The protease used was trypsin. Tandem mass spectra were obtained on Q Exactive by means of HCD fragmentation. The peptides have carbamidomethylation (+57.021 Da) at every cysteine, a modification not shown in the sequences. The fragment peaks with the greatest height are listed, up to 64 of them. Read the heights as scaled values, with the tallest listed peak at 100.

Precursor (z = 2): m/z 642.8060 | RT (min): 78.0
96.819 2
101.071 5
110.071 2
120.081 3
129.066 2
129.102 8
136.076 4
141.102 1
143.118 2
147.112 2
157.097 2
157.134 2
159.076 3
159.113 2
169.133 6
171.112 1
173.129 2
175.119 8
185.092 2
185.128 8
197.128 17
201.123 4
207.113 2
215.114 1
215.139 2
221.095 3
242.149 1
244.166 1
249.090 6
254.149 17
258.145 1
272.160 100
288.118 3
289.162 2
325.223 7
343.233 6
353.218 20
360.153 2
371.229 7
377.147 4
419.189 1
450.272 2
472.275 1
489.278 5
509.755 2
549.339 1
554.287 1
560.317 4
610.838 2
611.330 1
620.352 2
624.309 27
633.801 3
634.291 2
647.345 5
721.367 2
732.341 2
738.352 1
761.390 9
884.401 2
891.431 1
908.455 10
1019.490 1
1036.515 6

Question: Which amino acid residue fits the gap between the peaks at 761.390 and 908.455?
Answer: A gap of 147.065 fits phenylalanine (F), residue mass 147.068.

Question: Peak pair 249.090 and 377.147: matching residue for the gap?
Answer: The peaks are 128.057 apart, matching glutamine (Q) with residue mass 128.059.

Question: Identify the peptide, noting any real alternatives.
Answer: {"M[Oxidation]TQFNSASLNR": 0.99}

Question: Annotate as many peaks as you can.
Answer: 101.071: Q immonium; 120.081: F immonium; 175.119: y1; 185.092: b2-CH4SO; 221.095: a2; 249.090: b2; 254.149: internal ASL-H2O; 272.160: internal ASL; 289.162: y2; 360.153: internal NSAS; 377.147: b3; 489.278: y4; 509.755: y9-H2O^2+; 560.317: y5; 633.801: p-H2O^2+; 634.291: p-NH3^2+; 647.345: y6; 761.390: y7; 891.431: y8-NH3; 908.455: y8; 1019.490: y9-NH3; 1036.515: y9

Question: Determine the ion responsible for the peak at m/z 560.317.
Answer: m/z 560.317 is assigned as y5, that is, the last 5 residues (ASLNR), charge 1+.

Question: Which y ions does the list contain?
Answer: y1, y2, y4, y5, y6, y7, y8 and y9.